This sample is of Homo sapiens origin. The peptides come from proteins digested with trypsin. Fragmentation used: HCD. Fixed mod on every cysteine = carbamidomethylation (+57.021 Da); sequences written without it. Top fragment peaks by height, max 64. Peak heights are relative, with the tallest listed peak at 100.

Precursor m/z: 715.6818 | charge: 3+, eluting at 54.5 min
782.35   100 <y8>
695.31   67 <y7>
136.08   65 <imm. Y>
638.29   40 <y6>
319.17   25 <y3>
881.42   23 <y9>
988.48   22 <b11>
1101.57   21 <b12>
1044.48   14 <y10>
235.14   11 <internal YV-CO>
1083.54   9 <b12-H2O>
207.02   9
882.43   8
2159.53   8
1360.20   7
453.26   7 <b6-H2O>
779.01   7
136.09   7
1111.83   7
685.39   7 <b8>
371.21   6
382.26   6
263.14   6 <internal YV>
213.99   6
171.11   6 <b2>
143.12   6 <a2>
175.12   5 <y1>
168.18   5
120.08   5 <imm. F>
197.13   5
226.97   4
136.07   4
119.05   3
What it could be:
1. GLAGATTLGDMIYVSGGFDGSR (high)
Modified residues: none | Calculated monoisotopic mass: 2144.0208 Da | Precursor mass error: +1.3 ppm | Matched intensity: 83% | Bond coverage: 10 of 21 | Species: Homo sapiens | Residues whose order the peaks leave open: G1-L2, A3-L8, G9-M11, G17-D19, G20-S21